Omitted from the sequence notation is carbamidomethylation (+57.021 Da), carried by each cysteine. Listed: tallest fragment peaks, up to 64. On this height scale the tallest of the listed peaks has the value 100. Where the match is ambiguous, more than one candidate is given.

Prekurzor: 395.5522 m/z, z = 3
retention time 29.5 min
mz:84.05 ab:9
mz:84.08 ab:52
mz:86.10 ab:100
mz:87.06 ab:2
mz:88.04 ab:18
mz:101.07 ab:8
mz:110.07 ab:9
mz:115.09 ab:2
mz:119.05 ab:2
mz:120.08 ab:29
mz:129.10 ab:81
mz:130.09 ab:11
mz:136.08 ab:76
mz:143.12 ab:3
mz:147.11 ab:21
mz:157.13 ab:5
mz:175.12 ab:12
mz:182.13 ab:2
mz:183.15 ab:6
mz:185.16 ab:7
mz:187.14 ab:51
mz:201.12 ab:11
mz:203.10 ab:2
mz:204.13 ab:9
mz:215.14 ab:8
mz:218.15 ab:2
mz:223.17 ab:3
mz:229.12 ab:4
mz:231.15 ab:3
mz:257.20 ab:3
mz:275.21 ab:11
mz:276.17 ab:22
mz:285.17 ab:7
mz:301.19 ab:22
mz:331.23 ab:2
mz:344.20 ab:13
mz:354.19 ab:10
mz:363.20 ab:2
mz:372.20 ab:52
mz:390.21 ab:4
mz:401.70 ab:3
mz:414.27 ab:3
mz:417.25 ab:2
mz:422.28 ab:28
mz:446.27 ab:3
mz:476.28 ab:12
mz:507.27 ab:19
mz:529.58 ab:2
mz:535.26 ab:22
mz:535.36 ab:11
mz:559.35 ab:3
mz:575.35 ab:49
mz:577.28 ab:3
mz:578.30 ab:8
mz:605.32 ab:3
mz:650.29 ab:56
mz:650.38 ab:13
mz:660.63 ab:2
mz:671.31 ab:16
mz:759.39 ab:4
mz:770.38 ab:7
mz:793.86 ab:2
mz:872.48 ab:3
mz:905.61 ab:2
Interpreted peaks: 86.10 = imm(L/I) | 129.10 = y1-H2O | 136.08 = imm(Y) | 650.29 = b6 | 84.08 = imm(K-NH3) | 372.20 = b4 | 120.08 = imm(F) | 422.28 = y3 | 276.17 = FK internal | 535.26 = b5 | 147.11 = y1 | 507.27 = a5 | 88.04 = imm(D) | 650.38 = y5 | 344.20 = a4 | 535.36 = y4 | 130.09 = y1-NH3 | 201.12 = DI-CO internal | 275.21 = y2 | 354.19 = b4-H2O | 285.17 = b3 | 229.12 = DI internal | 257.20 = y2-H2O
Match: RAGSYDIFKK (confidence 99%)
Modifications: none
Explained intensity: 69%
Cleavages seen: 7 of 9
Protein: Eukaryotic translation initiation factor 2 subunit 1 (Q95W35)
Location: 144-153

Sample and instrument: The sample material stems from Schistosoma mansoni. Conditions of this sample: material: esophageal fragment; time: adult, 45 days after mouse infection. The digesting enzyme was trypsin.